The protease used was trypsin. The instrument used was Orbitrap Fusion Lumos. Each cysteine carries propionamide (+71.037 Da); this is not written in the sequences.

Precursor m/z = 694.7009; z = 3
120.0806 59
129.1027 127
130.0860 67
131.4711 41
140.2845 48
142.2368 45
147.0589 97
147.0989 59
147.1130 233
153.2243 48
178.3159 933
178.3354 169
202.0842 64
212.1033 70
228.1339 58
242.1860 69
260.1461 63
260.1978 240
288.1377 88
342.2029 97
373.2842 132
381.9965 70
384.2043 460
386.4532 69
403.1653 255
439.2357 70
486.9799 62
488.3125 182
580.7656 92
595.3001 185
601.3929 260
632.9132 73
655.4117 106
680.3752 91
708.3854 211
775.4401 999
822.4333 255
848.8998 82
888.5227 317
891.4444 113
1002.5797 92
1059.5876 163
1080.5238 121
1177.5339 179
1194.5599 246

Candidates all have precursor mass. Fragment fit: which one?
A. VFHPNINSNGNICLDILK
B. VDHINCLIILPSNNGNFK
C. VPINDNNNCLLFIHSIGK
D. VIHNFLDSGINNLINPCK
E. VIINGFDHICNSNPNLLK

VFHPNINSNGNICLDILK, option A. Matched b and y ions: 14 for A, 1 for B, 1 for C, 1 for D and 3 for E.

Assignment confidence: high, 99%
Fragment matches: [(147.11, "y1"), (260.20, "y2"), (373.28, "y3"), (488.31, "y4"), (601.39, "y5"), (775.44, "y6"), (888.52, "y7"), (1059.59, "y9"), (384.20, "b3"), (595.30, "b5"), (708.39, "b6"), (822.43, "b7"), (1080.52, "b10"), (1194.56, "b11"), (129.10, "y1-H2O"), (130.09, "y1-NH3"), (242.19, "y2-H2O"), (891.44, "b8-H2O"), (1177.53, "b11-NH3"), (202.08, "internal-NS"), (212.10, "internal-PN"), (228.13, "internal-NI"), (288.14, "internal-IC"), (342.20, "internal-LDI"), (403.17, "internal-CLD"), (120.08, "Imm-F")]